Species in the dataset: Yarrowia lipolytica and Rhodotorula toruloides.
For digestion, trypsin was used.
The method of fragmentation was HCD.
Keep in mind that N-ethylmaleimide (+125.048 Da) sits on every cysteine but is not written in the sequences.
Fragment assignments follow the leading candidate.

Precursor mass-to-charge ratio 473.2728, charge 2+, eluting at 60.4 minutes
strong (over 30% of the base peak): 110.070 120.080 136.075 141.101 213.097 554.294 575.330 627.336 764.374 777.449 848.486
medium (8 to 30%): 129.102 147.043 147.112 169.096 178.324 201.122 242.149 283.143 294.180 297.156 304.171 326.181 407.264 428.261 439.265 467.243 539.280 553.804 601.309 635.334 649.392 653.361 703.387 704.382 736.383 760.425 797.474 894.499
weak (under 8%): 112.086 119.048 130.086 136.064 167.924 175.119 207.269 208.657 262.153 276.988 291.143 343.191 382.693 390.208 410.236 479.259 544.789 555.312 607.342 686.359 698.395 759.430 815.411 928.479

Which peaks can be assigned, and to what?
120.08 [immonium F] | 129.10 [y1-18] | 130.09 [y1-17] | 141.10 [a2] | 147.11 [y1] | 169.10 [b2] | 294.18 [y2] | 297.16 [b3] | 407.26 [y3] | 410.24 [b4] | 539.28 [b5] | 635.33 [b6-17] | 649.39 [y5] | 759.43 [y6-18] | 760.43 [y6-17] | 777.45 [y6] | 848.49 [y7]

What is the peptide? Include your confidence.
1. PAQLELFK (very strong)

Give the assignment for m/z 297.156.
The peak at m/z 297.156 belongs to b3, i.e. the first 3 residues (PAQ), charge 1+.

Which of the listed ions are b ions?
b2, b3, b4 and b5.